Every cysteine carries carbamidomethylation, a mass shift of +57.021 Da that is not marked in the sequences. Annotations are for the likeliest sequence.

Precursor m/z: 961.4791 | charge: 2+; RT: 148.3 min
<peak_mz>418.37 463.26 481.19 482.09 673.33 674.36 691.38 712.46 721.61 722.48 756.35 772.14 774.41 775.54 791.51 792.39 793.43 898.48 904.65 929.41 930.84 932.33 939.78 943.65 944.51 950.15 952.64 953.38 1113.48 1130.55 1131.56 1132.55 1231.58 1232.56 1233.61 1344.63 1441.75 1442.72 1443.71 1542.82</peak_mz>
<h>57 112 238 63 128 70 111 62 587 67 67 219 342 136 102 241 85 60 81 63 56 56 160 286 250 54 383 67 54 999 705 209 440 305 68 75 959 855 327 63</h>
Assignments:
- y_4, 418.37
- b_4-H2O, 463.26
- b_4, 481.19
- b_4 isotope, 482.09
- b_6-H2O, 673.33
- b_6-H2O isotope, 674.36
- b_6, 691.38
- y_13-H2O++, 712.46
- y_13++, 721.61
- y_14++, 772.14
- b_7-H2O, 774.41
- b_7-H2O isotope, 775.54
- y_7, 791.51
- b_7, 792.39
- b_7 isotope, 793.43
- y_8, 904.65
- precursor-H2O++, 952.64
- y_10, 1130.55
- y_11, 1231.58
- y_11 isotope, 1232.56
- y_12, 1344.63
- y_13, 1441.75
- y_13 isotope, 1442.72
- y_14, 1542.82
Proposed sequence: YSETPITPELEMLAAEK
Confidence: 0.99
Formula: C85H136N18O30S
Theoretical neutral mass: 1920.9390 Da
Precursor error: +2.4 ppm
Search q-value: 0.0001
Order not shown by the fragments: Y1-E3, P8-E9, E11-L13, A14-K17

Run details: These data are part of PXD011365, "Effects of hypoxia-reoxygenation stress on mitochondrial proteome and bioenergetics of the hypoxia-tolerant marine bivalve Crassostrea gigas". The specimen is from Magallana gigas. Experimental condition: material: gill mitochondria; extract: phosphoprotein-enriched mitochondrial proteins. Digest: trypsin. How were the ions fragmented? By CID. MS2 resolution: low (0.5 m/z tolerance).